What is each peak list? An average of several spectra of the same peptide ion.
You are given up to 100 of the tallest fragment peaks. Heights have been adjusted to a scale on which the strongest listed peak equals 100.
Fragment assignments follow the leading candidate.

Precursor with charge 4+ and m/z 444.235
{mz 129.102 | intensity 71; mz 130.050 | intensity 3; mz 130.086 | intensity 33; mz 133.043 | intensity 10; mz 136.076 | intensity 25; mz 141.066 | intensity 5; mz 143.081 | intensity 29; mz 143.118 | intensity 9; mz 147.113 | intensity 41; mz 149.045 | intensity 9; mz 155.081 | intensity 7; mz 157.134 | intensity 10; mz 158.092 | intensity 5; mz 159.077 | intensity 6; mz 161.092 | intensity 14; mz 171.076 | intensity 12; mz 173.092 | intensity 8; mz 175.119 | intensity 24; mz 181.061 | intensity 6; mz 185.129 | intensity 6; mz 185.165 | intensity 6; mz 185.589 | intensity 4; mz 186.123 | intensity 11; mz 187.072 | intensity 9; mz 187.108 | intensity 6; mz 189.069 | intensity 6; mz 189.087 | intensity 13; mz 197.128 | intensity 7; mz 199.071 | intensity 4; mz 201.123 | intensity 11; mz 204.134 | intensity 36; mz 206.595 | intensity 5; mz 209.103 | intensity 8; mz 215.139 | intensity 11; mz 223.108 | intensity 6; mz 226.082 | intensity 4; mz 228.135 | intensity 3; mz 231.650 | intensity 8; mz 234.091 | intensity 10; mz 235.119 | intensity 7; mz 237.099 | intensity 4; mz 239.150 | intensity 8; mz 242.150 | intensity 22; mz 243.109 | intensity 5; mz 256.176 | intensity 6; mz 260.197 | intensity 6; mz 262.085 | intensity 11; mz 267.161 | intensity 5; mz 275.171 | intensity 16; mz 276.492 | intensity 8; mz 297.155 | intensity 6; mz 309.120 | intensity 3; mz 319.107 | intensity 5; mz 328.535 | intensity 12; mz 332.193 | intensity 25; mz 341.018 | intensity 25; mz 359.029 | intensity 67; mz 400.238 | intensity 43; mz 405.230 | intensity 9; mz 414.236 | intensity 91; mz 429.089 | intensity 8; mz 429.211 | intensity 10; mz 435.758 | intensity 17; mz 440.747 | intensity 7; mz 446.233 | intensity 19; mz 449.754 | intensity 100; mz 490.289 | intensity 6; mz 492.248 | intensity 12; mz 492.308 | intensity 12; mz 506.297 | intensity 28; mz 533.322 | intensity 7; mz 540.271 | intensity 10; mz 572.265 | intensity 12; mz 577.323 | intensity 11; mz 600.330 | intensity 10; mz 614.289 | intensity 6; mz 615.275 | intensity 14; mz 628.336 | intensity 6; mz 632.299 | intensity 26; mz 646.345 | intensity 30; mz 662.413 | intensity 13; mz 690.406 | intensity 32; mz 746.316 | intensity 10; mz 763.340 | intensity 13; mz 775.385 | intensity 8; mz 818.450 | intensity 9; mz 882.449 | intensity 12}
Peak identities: [(129.102, "y1-H2O"), (130.086, "y1-NH3"), (147.113, "y1"), (157.134, "internal-AL-CO"), (159.077, "internal-GE-CO"), (185.129, "internal-AL"), (186.123, "y2-H2O"), (187.072, "internal-GE"), (187.108, "y2-NH3"), (189.069, "internal-MG"), (201.123, "internal-SI"), (204.134, "y2"), (209.103, "internal-HA"), (235.119, "internal-PH"), (239.150, "b2-NH3"), (243.109, "internal-NGA"), (256.176, "b2"), (275.171, "y3"), (276.492, "b7^3+"), (332.193, "y4"), (405.230, "b7-H2O^2+"), (414.236, "b7^2+"), (429.211, "y5-NH3"), (440.747, "b8-H2O^2+"), (446.233, "y5"), (449.754, "b8^2+"), (490.289, "b4"), (506.297, "b9^2+"), (577.323, "b5"), (600.330, "b11^2+"), (614.289, "y7-H2O"), (615.275, "y7-NH3"), (632.299, "y7"), (662.413, "a6"), (690.406, "b6"), (746.316, "y8-NH3"), (763.340, "y8")]
Candidates:
1. VRPHSIHALMGENGAGK - 99%
Mods: none | Molecular formula: C75H124N26O22S | Share of listed intensity explained: 55% | Organism: Escherichia coli | Order taken from the database: V1-R2, P3-H4

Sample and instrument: The sample is from Escherichia coli. Fragmentation mode: HCD.